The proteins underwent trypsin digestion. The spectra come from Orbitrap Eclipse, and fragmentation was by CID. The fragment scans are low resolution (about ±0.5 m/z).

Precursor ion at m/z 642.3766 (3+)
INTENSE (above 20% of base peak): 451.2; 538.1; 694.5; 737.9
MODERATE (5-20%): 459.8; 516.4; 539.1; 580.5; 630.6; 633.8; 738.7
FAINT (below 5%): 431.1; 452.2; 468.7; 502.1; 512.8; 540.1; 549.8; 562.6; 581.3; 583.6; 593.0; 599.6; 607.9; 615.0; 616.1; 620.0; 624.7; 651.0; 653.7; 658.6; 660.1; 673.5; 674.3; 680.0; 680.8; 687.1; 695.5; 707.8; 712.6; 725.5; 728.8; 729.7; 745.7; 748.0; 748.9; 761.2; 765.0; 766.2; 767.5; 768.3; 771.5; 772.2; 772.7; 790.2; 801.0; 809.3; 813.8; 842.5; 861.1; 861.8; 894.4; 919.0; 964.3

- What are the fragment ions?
  451.2 -> y1 +K[TMTpro]; 538.1 -> y2 +S; 624.7 -> y9 2+; 861.1 -> b6; 459.8 -> b7 2+ +G; 516.4 -> b8 2+ +I; 694.5 -> b11 2+ +ENI; 737.9 -> b12 2+ +S; 452.2 -> y1 isotope; 539.1 -> y2 isotope

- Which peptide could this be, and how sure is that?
  - [TMTpro]-ETAAALGIENISK[TMTpro] - 99%